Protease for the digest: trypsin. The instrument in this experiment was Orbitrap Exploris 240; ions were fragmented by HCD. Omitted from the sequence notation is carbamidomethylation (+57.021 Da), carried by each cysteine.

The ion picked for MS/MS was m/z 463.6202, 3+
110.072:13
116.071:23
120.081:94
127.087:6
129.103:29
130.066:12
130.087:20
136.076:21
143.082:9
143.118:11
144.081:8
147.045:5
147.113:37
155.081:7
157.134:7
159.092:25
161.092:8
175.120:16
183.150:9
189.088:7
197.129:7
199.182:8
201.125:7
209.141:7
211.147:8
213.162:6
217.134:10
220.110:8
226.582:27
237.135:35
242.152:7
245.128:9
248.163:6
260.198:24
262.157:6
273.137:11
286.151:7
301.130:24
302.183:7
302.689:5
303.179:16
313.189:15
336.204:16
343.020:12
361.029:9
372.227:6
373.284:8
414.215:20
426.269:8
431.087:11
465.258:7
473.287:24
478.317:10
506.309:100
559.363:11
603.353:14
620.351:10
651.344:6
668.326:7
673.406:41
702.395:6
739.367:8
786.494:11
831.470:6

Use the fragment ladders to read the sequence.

The precursor at m/z 463.6202 with charge 3+ has a neutral mass of 1387.839 Da.

y series, read from the C-terminus, starting from water plus a proton (19.018):
y1 147.113: +128.095 = K
y2 260.198: +113.085 = L/I
y3 373.284: +113.086 = L/I
y4 559.363: +186.079 = W
y5 673.406: +114.043 = N
y6 786.494: +113.088 = L/I
Whole peptide (MH+) minus the last y ion: 602.35 = a stretch of undetermined residues

b ladder as read from the N-terminus, with a proton (1.007) as the base:
b2 237.135: +236.128 = a mass that would fit H + V
b3 336.204: +99.069 = V
b5 506.309: +170.105 = a mass that would fit A + V, or G + L/I
b6 603.353: +97.044 = P

These singly charged ions give only part of the sequence: [236.128]V[170.105]PLNWLLK. Leu and Ile weigh the same, so both are written L.

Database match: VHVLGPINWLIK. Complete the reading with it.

- VH: calculated 236.127, observed 236.128
- LG: calculated 170.106, observed 170.105
Peptide mass: 1387.834 Da (calculated).

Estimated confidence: 0.99
Peak annotations:
ion	m/z
immonium H	110.072
y1-H2O+	129.103
y1-NH3+	130.087
y1+	147.113
immonium W	159.092
a2+	209.141
b2+	237.135
y2+	260.198
b6++	302.183
b3+	336.204
y3+	373.284
int INW	414.215
a5+	478.317
b5+	506.309
y4+	559.363
b6+	603.353
y5+	673.406
y6+	786.494